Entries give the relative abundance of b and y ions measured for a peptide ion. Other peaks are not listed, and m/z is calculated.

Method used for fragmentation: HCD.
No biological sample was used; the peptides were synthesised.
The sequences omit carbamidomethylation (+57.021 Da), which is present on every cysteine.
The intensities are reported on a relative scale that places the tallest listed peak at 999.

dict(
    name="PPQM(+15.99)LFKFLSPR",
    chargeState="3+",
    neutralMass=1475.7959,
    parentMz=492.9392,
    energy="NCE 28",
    peak_mz=np.array([175.119, 195.113, 236.648, 272.172, 310.182, 323.171, 359.204, 374.229, 429.731, 447.763, 470.207, 472.288, 503.265, 559.807, 577.823, 583.291, 603.323, 619.356, 641.852, 651.849, 690.379, 730.359, 747.451, 858.454, 894.520, 1007.604, 1154.639]),
    rel_int=np.array([47, 19, 9, 138, 116, 30, 419, 105, 20, 22, 95, 801, 200, 67, 32, 212, 12, 797, 56, 5, 999, 378, 123, 140, 25, 10, 17]),
    label=["y1", "b2", "y4++", "y2", "y5++", "b3", "y3", "y6++", "b7++", "y7++", "b4", "y4", "b8++", "b9++", "y9++", "b5", "b10++", "y5", "y10++", "b11++", "y11++", "b6", "y6", "b7", "y7", "y8", "y9"]
)

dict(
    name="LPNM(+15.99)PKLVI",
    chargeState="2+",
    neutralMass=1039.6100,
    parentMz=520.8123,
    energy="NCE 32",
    peak_mz=np.array([132.102, 211.144, 231.170, 325.187, 349.189, 405.731, 415.744, 455.265, 464.270, 472.222, 472.349, 569.402, 697.370, 716.438, 810.454, 830.480, 909.523, 927.533]),
    rel_int=np.array([444, 165, 389, 80, 271, 180, 24, 271, 999, 227, 34, 364, 497, 126, 325, 237, 192, 171]),
    label=["y1", "b2", "y2", "b3", "b6++", "b7++", "y7++", "b8++", "y8++", "b4", "y4", "y5", "b6", "y6", "b7", "y7", "b8", "y8"]
)

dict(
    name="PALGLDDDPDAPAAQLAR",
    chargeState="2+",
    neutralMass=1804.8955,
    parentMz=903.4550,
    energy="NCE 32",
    peak_mz=np.array([169.097, 175.119, 246.156, 282.181, 339.203, 359.240, 452.287, 487.299, 505.275, 558.336, 567.314, 629.373, 682.341, 726.426, 819.410, 912.490, 1009.543, 1124.569, 1239.596, 1354.623, 1467.707, 1524.729, 1637.813]),
    rel_int=np.array([462, 143, 43, 155, 206, 39, 61, 62, 27, 35, 109, 37, 82, 420, 42, 55, 999, 170, 118, 219, 64, 138, 40]),
    label=["b2", "y1", "y2", "b3", "b4", "y3", "b5", "y4", "y10++", "y5", "b6", "y6", "b7", "y7", "y16++", "y9", "y10", "y11", "y12", "y13", "y14", "y15", "y16"]
)

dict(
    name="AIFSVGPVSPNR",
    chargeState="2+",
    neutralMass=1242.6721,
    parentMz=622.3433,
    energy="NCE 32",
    peak_mz=np.array([175.119, 185.128, 289.162, 332.197, 335.188, 363.698, 386.215, 413.233, 419.229, 456.749, 473.247, 518.297, 530.283, 572.315, 575.319, 669.368, 726.389, 825.458, 912.490, 1059.558]),
    rel_int=np.array([26, 254, 5, 80, 73, 35, 72, 23, 63, 4, 106, 5, 17, 20, 9, 438, 999, 177, 223, 157]),
    label=["y1", "b2", "y2", "b3", "y6++", "y7++", "y3", "y8++", "b4", "y9++", "y4", "b5", "y10++", "y5", "b6", "y6", "y7", "y8", "y9", "y10"]
)

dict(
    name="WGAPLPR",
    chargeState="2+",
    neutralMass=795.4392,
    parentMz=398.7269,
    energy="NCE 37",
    peak_mz=np.array([175.119, 241.658, 244.108, 272.172, 315.145, 385.256, 482.309, 553.346, 610.367]),
    rel_int=np.array([198, 79, 295, 483, 39, 103, 787, 227, 999]),
    label=["y1", "y4++", "b2", "y2", "b3", "y3", "y4", "y5", "y6"]
)

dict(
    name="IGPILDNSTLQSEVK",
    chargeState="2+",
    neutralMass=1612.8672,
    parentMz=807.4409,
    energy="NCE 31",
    peak_mz=np.array([147.113, 171.113, 246.181, 268.166, 375.224, 381.250, 462.256, 494.334, 590.314, 609.361, 703.398, 722.388, 723.404, 750.899, 804.446, 891.478, 911.483, 1005.521, 1120.548, 1233.632, 1346.716, 1500.790]),
    rel_int=np.array([208, 60, 223, 615, 70, 429, 326, 120, 261, 53, 120, 668, 260, 185, 215, 297, 43, 439, 999, 939, 119, 54]),
    label=["y1", "b2", "y2", "b3", "y3", "b4", "y4", "b5", "y5", "b6", "y6", "y13++", "b7", "y14++", "y7", "y8", "b9", "y9", "y10", "y11", "y12", "y14"]
)

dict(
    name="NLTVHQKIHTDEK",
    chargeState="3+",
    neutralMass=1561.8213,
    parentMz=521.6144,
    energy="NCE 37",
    peak_mz=np.array([147.113, 228.134, 276.155, 315.148, 329.182, 391.182, 492.230, 499.767, 565.309, 568.296, 617.831, 629.289, 644.344, 668.354, 693.368, 724.896, 742.373, 821.463, 870.468, 998.527, 1135.585]),
    rel_int=np.array([332, 381, 765, 75, 96, 211, 386, 38, 31, 999, 143, 626, 117, 535, 29, 74, 305, 24, 331, 240, 128]),
    label=["y1", "b2", "y2", "y5++", "b3", "y3", "y4", "y8++", "b5", "y9++", "y10++", "y5", "b11++", "y11++", "b6", "y12++", "y6", "b7", "y7", "y8", "y9"]
)

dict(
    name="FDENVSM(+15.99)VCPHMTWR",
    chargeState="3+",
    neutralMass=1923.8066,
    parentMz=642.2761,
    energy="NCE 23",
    peak_mz=np.array([175.119, 263.103, 392.145, 414.203, 462.246, 494.218, 506.188, 543.752, 605.257, 617.270, 660.786, 710.320, 767.342, 827.398, 831.863, 987.429]),
    rel_int=np.array([34, 250, 96, 35, 37, 54, 33, 86, 51, 99, 999, 250, 200, 109, 311, 47]),
    label=["y1", "b2", "b3", "y6++", "y3", "y7++", "b4", "y8++", "b5", "y9++", "y10++", "y11++", "y12++", "y6", "y13++", "y7"]
)

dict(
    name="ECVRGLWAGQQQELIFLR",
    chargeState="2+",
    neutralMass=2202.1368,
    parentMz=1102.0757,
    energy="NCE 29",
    peak_mz=np.array([175.119, 435.271, 545.250, 661.440, 771.860, 828.402, 918.541, 1037.554, 1231.679, 1302.716, 1488.796, 1542.712, 1658.901, 1768.880]),
    rel_int=np.array([931, 317, 469, 669, 337, 262, 227, 999, 478, 350, 347, 363, 396, 214]),
    label=["y1", "y3", "b4", "y5", "b13++", "b14++", "y7", "y17++", "y10", "y11", "y12", "b13", "y14", "b15"]
)

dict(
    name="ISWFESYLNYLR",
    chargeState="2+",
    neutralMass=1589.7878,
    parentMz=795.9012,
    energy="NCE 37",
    peak_mz=np.array([175.119, 201.123, 288.203, 387.203, 451.266, 565.309, 678.393, 841.457, 928.489, 1057.531, 1204.600, 1390.679, 1477.711]),
    rel_int=np.array([291, 91, 91, 53, 116, 241, 299, 304, 970, 999, 988, 151, 177]),
    label=["y1", "b2", "y2", "b3", "y3", "y4", "y5", "y6", "y7", "y8", "y9", "y10", "y11"]
)

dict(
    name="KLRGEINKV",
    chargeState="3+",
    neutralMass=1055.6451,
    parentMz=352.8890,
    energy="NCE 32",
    peak_mz=np.array([118.086, 246.181, 292.679, 349.221, 360.224, 398.287, 406.243, 408.240, 464.782, 470.290, 584.352, 697.436, 811.478]),
    rel_int=np.array([999, 512, 206, 109, 153, 125, 226, 70, 483, 92, 893, 440, 823]),
    label=["y1", "y2", "b5++", "b6++", "y3", "b3", "b7++", "y7++", "y8++", "b8++", "b5", "b6", "b7"]
)

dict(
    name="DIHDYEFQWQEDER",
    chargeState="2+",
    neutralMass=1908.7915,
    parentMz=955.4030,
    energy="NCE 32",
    peak_mz=np.array([175.119, 229.118, 304.162, 366.177, 419.188, 481.204, 548.231, 644.267, 676.290, 773.310, 841.348, 862.369, 897.890, 920.378, 990.428, 1048.437, 1137.496, 1234.516, 1266.539, 1362.575, 1429.602, 1491.618, 1544.629, 1606.645, 1681.688]),
    rel_int=np.array([236, 8, 999, 716, 136, 664, 127, 207, 229, 273, 664, 458, 39, 111, 288, 110, 616, 25, 481, 22, 672, 19, 784, 20, 69]),
    label=["y1", "b2", "y2", "b3", "y3", "b4", "y4", "b5", "y5", "b6", "y12++", "y6", "y13++", "b7", "y7", "b8", "y8", "b9", "y9", "b10", "y10", "b11", "y11", "b12", "y12"]
)

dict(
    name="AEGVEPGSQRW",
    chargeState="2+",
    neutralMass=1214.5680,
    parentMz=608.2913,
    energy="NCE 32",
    peak_mz=np.array([201.087, 205.097, 258.108, 357.177, 361.198, 365.685, 430.206, 486.219, 489.257, 576.289, 633.310, 730.363, 859.406, 958.474, 1015.496]),
    rel_int=np.array([157, 12, 220, 65, 16, 92, 6, 23, 16, 20, 75, 999, 283, 26, 162]),
    label=["b2", "y1", "b3", "b4", "y2", "y6++", "y7++", "b5", "y3", "y4", "y5", "y6", "y7", "y8", "y9"]
)

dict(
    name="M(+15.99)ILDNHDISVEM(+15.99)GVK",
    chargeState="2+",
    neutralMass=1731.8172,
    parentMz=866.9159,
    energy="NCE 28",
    peak_mz=np.array([147.113, 246.181, 261.127, 303.203, 374.211, 450.238, 489.238, 528.245, 565.779, 579.281, 603.281, 622.801, 642.300, 678.349, 680.314, 736.856, 740.340, 744.329, 765.381, 793.398, 855.367, 878.465, 968.451, 993.492, 1055.483, 1130.551, 1154.551, 1244.594, 1283.594, 1359.621, 1472.705, 1586.719]),
    rel_int=np.array([448, 115, 703, 329, 652, 501, 268, 60, 147, 452, 128, 317, 158, 156, 349, 999, 243, 82, 698, 302, 438, 377, 443, 569, 180, 374, 221, 278, 258, 486, 291, 81]),
    label=["y1", "y2", "b2", "y3", "b3", "y4", "b4", "b9++", "y10++", "y5", "b5", "y11++", "b11++", "y6", "y12++", "y13++", "b6", "b13++", "y7", "y14++", "b7", "y8", "b8", "y9", "b9", "y10", "b10", "y11", "b11", "y12", "y13", "b14"]
)